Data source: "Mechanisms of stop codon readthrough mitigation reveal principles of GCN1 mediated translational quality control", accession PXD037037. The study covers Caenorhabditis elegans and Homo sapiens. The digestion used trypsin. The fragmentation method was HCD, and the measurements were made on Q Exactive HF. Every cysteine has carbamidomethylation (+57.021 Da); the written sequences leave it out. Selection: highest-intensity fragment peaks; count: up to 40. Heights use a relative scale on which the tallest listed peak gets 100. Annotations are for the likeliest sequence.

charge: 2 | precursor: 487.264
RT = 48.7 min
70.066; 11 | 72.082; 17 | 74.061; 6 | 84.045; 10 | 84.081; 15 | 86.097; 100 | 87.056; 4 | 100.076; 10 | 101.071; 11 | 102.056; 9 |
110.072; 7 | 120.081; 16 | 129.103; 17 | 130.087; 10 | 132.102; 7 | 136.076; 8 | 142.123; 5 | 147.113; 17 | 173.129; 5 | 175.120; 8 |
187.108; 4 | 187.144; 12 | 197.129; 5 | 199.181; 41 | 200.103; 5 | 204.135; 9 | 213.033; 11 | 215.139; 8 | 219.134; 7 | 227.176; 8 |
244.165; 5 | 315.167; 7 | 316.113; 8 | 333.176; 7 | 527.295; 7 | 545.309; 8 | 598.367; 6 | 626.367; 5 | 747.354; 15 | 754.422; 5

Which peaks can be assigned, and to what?
147.113 → y1 +K
204.135 → y2 +G
333.176 → y3 +Q[Deamidated]
747.354 → y7
227.176 → b2 +LI
129.103 → y1-H2O
130.087 → y1-NH3
187.108 → y2-NH3
315.167 → y3-H2O
199.181 → a2
316.113 → AED internal
72.082 → V immonium
84.045 → E-H2O immonium
84.081 → K-NH3 immonium
86.097 → L/I immonium
102.056 → E immonium

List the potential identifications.
LIAEDVQ[Deamidated]GK
Chance of being right: 98%
Could also be: none

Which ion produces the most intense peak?
Peak at m/z 86.097, assigned L/I immonium: the immonium ion of leucine or isoleucine.